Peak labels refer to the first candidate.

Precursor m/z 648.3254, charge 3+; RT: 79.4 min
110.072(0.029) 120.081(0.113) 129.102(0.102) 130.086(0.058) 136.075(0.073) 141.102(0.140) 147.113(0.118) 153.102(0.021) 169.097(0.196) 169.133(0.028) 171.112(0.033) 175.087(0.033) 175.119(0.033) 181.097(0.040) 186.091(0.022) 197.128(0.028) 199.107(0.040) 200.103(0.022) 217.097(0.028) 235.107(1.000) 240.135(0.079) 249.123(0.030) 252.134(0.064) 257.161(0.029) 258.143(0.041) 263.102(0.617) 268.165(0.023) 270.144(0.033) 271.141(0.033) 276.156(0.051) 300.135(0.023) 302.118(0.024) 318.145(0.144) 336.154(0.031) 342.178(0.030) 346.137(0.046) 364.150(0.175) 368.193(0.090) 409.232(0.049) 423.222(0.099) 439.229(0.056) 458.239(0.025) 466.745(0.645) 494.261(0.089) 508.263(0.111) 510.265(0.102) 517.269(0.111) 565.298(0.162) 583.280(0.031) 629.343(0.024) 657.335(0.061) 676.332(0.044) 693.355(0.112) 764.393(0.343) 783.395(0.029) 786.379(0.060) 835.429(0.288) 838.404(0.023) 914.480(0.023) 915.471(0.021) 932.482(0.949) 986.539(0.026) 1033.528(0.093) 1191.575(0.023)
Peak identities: 175.119 is y1+ | 409.232 is y3+ | 583.280 is y4+ | 783.395 is y6+ | 838.404 is y14++ | 169.097 is b2+ | 268.165 is b3+ | 141.102 is a2+ | 110.072 is immonium H | 120.081 is immonium F | 136.075 is immonium Y
Proposed sequence: APVIFSHSSAYSLC(+71.04)PHR (prob. 40%)
Neutral mass: 1941.954 Da

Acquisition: Species of origin: Mus musculus. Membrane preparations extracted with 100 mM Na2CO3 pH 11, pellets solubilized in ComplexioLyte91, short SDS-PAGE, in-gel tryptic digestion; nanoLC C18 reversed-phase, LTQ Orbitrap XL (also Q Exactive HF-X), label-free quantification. Experimental condition: genotype: wild type; material: lung; extract: integral membrane fraction (carbonate-extracted); time: adult. The peptides come from proteins digested with trypsin.